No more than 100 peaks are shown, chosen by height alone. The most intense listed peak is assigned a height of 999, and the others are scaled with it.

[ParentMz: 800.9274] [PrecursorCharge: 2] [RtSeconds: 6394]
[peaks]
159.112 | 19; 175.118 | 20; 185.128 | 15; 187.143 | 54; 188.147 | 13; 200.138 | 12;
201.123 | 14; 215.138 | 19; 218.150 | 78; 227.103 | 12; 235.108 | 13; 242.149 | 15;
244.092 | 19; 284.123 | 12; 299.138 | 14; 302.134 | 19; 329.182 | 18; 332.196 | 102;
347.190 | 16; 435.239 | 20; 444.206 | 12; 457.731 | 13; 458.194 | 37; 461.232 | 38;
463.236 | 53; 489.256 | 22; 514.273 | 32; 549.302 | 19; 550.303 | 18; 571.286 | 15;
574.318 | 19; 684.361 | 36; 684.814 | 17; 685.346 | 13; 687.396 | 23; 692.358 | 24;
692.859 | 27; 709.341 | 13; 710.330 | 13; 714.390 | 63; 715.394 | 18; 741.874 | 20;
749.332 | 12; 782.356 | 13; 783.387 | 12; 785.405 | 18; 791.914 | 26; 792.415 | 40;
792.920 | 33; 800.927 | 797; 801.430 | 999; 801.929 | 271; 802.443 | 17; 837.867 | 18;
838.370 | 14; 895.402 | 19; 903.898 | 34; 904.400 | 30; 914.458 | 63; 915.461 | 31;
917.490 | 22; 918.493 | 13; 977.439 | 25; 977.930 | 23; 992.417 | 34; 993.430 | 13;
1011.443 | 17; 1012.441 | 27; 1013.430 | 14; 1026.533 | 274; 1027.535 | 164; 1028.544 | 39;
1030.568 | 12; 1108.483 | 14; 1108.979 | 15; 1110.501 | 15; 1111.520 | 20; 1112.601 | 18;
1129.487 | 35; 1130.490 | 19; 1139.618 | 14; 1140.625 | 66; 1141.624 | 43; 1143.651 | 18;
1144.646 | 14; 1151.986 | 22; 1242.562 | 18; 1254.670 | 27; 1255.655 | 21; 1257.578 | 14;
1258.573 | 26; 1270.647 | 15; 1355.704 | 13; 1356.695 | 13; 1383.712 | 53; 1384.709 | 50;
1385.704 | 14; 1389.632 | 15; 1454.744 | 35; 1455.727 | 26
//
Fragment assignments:
| m/z | ion |
|---|---|
| 218.150 | y2 |
| 347.190 | y3 |
| 461.232 | y4 |
| 574.318 | y5 |
| 687.396 | y6 |
| 917.490 | y8 |
| 1030.568 | y9 |
| 1143.651 | y10 |
| 458.194 | b4 |
| 571.286 | b5 |
| 684.361 | b6 |
| 785.405 | b7 |
| 914.458 | b8 |
| 457.731 | b8(2+) |
| 514.273 | b9(2+) |
| 1140.625 | b10 |
| 1254.670 | b11 |
| 1383.712 | b12 |
| 692.358 | b12(2+) |
| 1454.744 | b13 |
| 200.138 | y2-H2O |
| 201.123 | y2-NH3 |
| 329.182 | y3-H2O |
| 444.206 | y4-NH3 |
| 1355.704 | y12-H2O |
| 1356.695 | y12-NH3 |
| 791.914 | precursor-H2O(2+) |
| 792.415 | precursor-NH3(2+) |
| 800.927 | precursor(2+) |
| 692.859 | b12(2+) 13C |
| 792.920 | precursor-NH3(2+) 13C |
| 801.430 | precursor(2+) 13C |
| 801.929 | precursor(2+) 13C2 |
| 915.461 | b8 13C |
| 918.493 | y8 13C |
| 1141.624 | b10 13C |
| 1144.646 | y10 13C |
| 1384.709 | b12 13C |
| 1385.704 | b12 13C2 |
Peptide: ARDDLITELLNEAK
ID confidence: 0.99
Calculated monoisotopic mass: 1599.8468 Da
Error: -4.1 ppm
Intensity explained: 64%
Cleavages seen: 10 of 13
Observed mass: 1599.840 Da
Order taken from the database: A1-D4
Probable co-eluting peptide: VSDFFDQSSFLHNEMEWQR [z=3] - y1 175.118, b3 302.134, y3 489.256, y5 749.332, y7 992.417, y8 1129.487, y9 1242.562, y10 1389.632

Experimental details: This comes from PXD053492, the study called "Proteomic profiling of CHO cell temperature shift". Organism: Cricetulus griseus. Sample conditions: strain: CHO-K1 (monoclonal antibody producing); material: cells; medium: SFM-II; treatment: 37 °C (no shift). Peptides were generated by digestion with trypsin. Measured on Orbitrap Eclipse (HCD).